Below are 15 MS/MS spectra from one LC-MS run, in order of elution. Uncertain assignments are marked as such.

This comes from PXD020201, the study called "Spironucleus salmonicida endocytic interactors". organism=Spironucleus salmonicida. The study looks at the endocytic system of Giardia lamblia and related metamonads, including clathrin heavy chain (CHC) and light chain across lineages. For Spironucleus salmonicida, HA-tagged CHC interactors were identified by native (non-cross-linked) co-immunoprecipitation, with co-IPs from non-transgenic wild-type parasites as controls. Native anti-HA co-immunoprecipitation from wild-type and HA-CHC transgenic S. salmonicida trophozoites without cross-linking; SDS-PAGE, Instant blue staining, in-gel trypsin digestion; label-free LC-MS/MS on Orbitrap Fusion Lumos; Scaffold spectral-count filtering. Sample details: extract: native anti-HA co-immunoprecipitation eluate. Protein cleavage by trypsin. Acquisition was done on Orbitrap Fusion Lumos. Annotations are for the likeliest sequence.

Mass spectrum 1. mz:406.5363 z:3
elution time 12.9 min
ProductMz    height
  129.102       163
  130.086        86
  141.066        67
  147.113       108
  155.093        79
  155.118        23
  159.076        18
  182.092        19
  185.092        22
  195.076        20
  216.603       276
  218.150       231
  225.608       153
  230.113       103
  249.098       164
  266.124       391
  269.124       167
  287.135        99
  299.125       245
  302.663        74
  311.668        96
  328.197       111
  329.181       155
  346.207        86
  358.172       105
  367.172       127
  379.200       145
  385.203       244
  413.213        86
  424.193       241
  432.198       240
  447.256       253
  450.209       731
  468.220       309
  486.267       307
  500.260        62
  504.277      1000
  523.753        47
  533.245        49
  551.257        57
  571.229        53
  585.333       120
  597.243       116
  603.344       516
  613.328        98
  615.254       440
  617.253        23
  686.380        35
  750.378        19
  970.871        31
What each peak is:
147.113,y1
218.150,y2
346.207,y3
447.256,y4
504.277,y5
603.344,y6
750.378,y7
266.124,b2
367.172,b3
468.220,b4
615.254,b5
129.102,y1-H2O
130.086,y1-NH3
328.197,y3-H2O
329.181,y3-NH3
486.267,y5-H2O
585.333,y6-H2O
686.380,y7-CH4SO
249.098,b2-NH3
450.209,b4-H2O
225.608,b4-H2O++
551.257,b5-CH4SO
597.243,b5-H2O
299.125,b5-H2O++
385.203,precursor-CH4SO+++
141.066,internal GT-H2O
159.076,internal GT
230.113,internal QT
269.124,internal GTQ-H2O
287.135,internal GTQ
358.172,internal GTQA
Possible sequences:
* HQTTM(ox)VGTQAK (prob. 0.99)
PTMs: oxidation on M5
Elemental formula: C49H84N16O18S
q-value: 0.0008
Source protein: Actin (SS50377_15845, V6LIA4)
Species: Spironucleus salmonicida

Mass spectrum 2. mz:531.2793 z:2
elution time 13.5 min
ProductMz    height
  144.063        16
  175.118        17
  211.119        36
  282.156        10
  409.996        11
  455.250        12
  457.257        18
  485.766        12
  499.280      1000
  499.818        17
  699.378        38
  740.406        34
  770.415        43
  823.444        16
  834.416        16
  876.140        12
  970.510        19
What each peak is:
175.118,y1
282.156,y4++
834.416,y7
740.406,b7
699.378,y6-CH4SO
770.415,y7-CH4SO
211.119,b2-NH3
823.444,b8-CH4SO
499.280,precursor-CH4SO++
Possible sequences:
* ARAAELQM(ox)R (prob. 0.90)
PTMs: oxidation on M8
Elemental formula: C42H76N16O14S
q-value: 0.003
Source protein: Protein phosphatase 2C (SS50377_16590, V6LG99)
Species: Spironucleus salmonicida

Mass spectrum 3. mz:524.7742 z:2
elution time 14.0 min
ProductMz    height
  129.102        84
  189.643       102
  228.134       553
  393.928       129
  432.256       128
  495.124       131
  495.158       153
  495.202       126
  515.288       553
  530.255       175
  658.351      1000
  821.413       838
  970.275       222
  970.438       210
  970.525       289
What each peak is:
432.256,y3
658.351,y5
821.413,y6
228.134,b2
129.102,y1-H2O
Possible sequences:
* VQYPEERK (prob. 0.85)
* another sequence or form (prob. 0.15)
PTMs: none
Elemental formula: C46H73N13O15
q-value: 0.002
Source protein: Ribosomal protein L44 (SS50377_18901, V6LD05)
Species: Spironucleus salmonicida

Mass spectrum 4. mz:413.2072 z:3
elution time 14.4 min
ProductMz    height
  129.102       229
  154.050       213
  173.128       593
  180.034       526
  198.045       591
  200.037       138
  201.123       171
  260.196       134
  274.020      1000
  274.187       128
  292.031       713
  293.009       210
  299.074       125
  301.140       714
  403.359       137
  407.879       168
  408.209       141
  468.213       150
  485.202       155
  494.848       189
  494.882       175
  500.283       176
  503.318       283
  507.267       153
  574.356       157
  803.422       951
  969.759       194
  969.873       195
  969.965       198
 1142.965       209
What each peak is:
260.196,y2
503.318,y4
574.356,y5
803.422,y7
129.102,y1-H2O
Possible sequences:
* SM(ox)TVDNADKLK (prob. 0.90)
PTMs: oxidation on M2
Elemental formula: C50H88N14O20S
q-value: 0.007
Source protein: Uncharacterized protein (SS50377_16637, V6LGA9)
Species: Spironucleus salmonicida

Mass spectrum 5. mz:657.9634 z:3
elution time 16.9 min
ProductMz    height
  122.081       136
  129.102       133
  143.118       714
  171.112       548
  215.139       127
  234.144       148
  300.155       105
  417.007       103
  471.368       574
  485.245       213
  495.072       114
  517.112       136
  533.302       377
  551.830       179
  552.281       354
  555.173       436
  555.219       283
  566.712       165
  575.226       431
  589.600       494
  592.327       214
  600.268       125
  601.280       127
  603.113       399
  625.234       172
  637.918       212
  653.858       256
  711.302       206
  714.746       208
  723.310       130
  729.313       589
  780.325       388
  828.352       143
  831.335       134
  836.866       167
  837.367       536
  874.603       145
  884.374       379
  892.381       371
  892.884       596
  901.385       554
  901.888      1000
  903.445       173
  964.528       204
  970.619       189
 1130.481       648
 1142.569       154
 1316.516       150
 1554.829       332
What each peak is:
234.144,y2
485.245,y4
600.268,y5
729.313,y6
1316.516,y11
780.325,y13++
836.866,y14++
901.385,y15++
171.112,b2
300.155,b3
1130.481,b10
129.102,y1-H2O
711.302,y6-H2O
828.352,y14-NH3++
892.381,y15-H2O++
143.118,a2
892.884,y15-H2O++ 13C
901.888,y15++ 13C
Possible sequences:
* AVEIDKDEDDIEDNHSK (prob. 0.99)
PTMs: none
Elemental formula: C80H126N22O36
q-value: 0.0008
Source protein: U2 small nuclear ribonucleoprotein A (SS50377_13074, V6LRM9)
Species: Spironucleus salmonicida

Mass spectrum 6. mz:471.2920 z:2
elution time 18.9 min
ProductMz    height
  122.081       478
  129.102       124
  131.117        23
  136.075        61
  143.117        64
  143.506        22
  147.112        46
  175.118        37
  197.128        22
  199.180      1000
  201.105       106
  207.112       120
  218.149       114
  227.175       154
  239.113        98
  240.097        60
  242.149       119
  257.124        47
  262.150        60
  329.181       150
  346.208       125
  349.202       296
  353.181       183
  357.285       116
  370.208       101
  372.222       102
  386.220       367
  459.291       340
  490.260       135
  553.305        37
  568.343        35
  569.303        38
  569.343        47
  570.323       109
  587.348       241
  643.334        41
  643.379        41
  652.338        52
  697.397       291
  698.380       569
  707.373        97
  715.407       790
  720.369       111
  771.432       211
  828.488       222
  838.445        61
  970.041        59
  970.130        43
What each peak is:
147.112,y1
218.149,y2
346.208,y3
459.291,y4
587.348,y5
715.407,y6
828.488,y7
227.175,b2
129.102,y1-H2O
329.181,y3-NH3
570.323,y5-NH3
698.380,y6-NH3
199.180,a2
242.149,internal IQ
257.124,internal QQ
370.208,internal IQQ
Possible sequences:
* LIQQLQAK (prob. 0.99)
PTMs: none
Elemental formula: C42H76N12O12
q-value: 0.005

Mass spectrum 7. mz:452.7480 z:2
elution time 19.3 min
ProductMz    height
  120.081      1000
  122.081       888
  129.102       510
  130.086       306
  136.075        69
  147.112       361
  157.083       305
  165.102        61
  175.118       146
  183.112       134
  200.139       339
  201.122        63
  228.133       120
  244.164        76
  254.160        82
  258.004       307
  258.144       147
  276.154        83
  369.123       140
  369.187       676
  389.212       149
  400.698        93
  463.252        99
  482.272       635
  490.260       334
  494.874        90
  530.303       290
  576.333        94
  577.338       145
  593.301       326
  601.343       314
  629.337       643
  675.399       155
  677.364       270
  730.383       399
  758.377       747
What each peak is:
147.112,y1
276.154,y2
254.160,b2
369.187,b3
482.272,b4
629.337,b5
758.377,b6
129.102,y1-H2O
130.086,y1-NH3
258.144,y2-H2O
601.343,a5
730.383,a6
120.081,imm F
Possible sequences:
* RPDLFEK (prob. 0.75)
* another sequence or form (prob. 0.25)

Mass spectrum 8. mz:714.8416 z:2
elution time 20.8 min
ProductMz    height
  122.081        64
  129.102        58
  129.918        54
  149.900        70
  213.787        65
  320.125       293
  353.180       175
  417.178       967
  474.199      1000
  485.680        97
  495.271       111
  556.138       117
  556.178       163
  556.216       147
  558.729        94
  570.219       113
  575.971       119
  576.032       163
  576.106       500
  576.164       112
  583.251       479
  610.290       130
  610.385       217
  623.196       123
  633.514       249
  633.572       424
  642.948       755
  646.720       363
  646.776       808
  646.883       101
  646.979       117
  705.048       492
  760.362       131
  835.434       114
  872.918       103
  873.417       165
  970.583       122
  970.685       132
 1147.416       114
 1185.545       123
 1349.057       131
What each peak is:
320.125,y3
417.178,y4
474.199,y5
353.180,y4-CH4SO
Possible sequences:
* LNQSAAQEIGPPGM(ox) (prob. 0.40)
* another sequence or form (prob. 0.60)

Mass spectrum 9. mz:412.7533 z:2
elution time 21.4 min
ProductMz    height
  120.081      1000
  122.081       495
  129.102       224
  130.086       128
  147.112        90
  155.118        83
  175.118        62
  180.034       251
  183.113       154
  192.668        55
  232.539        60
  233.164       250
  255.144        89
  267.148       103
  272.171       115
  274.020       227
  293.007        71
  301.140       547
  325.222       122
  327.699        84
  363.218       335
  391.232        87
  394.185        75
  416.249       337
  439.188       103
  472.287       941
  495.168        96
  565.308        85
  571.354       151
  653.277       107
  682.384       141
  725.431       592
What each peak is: -
Possible sequences: no peptide assigned

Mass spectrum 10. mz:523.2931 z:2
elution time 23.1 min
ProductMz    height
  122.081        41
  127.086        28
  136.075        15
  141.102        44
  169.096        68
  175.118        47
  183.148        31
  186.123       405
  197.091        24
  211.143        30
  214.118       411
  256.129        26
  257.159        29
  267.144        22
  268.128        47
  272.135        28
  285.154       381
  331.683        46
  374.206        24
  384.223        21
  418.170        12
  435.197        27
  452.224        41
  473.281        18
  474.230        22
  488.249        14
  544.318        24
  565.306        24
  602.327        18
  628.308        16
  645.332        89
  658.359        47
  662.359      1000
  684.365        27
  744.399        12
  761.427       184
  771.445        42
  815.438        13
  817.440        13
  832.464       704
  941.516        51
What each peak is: -
Possible sequences: none found

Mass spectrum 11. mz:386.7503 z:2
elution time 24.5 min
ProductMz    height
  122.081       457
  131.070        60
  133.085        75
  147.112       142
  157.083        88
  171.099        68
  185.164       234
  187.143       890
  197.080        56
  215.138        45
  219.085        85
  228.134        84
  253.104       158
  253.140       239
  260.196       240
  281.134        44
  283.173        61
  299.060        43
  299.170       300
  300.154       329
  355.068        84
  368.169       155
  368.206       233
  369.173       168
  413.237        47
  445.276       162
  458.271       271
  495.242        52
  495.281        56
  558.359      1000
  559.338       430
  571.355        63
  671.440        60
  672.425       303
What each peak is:
147.112,y1
260.196,y2
445.276,y4
558.359,y5
671.440,y6
215.138,b2
187.143,a2
299.170,internal LNA
Possible sequences:
* TILNALK (prob. 0.70)
* TLLALNK (prob. 0.15)
More than one sequence is compatible with the scan.

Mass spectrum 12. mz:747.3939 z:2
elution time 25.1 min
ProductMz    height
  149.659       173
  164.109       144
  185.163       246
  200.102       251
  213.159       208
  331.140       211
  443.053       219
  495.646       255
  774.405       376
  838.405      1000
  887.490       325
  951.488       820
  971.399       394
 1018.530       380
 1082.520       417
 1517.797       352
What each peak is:
838.405,y8
951.488,y9
1082.520,y10
213.159,b2
774.405,y8-CH4SO
887.490,y9-CH4SO
1018.530,y10-CH4SO
185.163,a2
200.102,internal AQ
Possible sequences:
* IVAQMISGM(ox)TASLR (prob. 0.90)
PTMs: oxidation on M9
Elemental formula: C62H112N18O20S2
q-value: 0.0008

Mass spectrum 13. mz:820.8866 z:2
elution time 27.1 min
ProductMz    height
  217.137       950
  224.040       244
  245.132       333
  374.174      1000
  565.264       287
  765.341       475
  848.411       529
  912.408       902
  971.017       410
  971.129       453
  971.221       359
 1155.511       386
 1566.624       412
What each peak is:
565.264,y5
765.341,y7
912.408,y8
245.132,b2
374.174,b3
848.411,y8-CH4SO
217.137,a2
Possible sequences:
* MLEINQFAEGM(ox)DVK (prob. 0.90)
PTMs: oxidation on M11
Elemental formula: C70H113N17O24S2
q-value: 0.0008
Source protein: Uncharacterized protein (SS50377_10771, V6LZ36)
Species: Spironucleus salmonicida

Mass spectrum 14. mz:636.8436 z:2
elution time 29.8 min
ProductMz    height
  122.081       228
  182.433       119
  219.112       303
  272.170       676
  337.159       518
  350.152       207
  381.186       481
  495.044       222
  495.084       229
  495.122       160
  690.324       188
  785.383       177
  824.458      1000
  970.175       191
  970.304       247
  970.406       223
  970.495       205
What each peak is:
272.170,y2
824.458,y7
219.112,b2
350.152,b3
Possible sequences:
* FAMVPIQVDPR (prob. 0.90)
PTMs: none
Elemental formula: C58H93N15O15S
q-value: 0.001
Source protein: DNA-directed RNA polymerase subunit D (SS50377_14275, V6LY42)
Species: Spironucleus salmonicida

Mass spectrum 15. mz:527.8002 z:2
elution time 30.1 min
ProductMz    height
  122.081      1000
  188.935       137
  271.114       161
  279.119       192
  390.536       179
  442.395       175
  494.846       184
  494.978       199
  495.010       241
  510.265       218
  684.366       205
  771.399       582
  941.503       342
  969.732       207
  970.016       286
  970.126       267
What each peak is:
684.366,y6
771.399,y7
941.503,y9
Possible sequences:
* LGLSGIYGFK (prob. 0.85)
* another sequence or form (prob. 0.15)
PTMs: none
Elemental formula: C51H79N11O13
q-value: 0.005
Source protein: Uncharacterized protein (SS50377_23531, V6M586)
Species: Spironucleus salmonicida